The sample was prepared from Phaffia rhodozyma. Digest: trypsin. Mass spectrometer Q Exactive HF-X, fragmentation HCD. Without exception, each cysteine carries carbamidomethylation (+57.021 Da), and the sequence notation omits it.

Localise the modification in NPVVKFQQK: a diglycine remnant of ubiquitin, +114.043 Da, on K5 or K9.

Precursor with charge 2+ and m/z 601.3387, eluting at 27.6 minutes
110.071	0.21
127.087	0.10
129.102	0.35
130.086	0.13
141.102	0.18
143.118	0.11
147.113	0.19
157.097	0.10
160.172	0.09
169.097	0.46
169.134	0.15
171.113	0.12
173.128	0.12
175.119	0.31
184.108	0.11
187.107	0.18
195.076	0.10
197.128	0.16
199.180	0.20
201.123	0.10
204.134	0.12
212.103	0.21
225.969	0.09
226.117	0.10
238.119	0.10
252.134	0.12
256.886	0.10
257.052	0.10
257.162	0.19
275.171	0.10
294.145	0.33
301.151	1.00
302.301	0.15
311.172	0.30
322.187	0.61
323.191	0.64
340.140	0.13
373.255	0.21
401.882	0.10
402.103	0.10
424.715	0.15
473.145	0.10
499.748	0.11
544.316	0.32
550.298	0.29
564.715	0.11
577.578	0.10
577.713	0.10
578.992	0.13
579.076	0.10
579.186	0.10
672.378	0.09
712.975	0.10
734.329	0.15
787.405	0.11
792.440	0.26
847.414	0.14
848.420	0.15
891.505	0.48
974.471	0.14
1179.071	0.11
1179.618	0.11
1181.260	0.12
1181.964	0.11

A fit to y(1) at 147.113, y(2) at 275.171 and y(4) at 550.298 is obtained with K5 and not with K9. The modification is assigned to K5: NPVVK[GG]FQQK.

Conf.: firm, 99%
Labelled peaks: y(1) (147.11), y(2) (275.17), y(4) (550.30), y(5) (792.44), y(6) (891.51), y(8)^2+ (544.32), b(2) (212.10), b(3) (311.17), y(1)-18 (129.10), y(1)-17 (130.09), y(2)-18 (257.16), b(2)-17 (195.08), b(3)-17 (294.15), a(2) (184.11)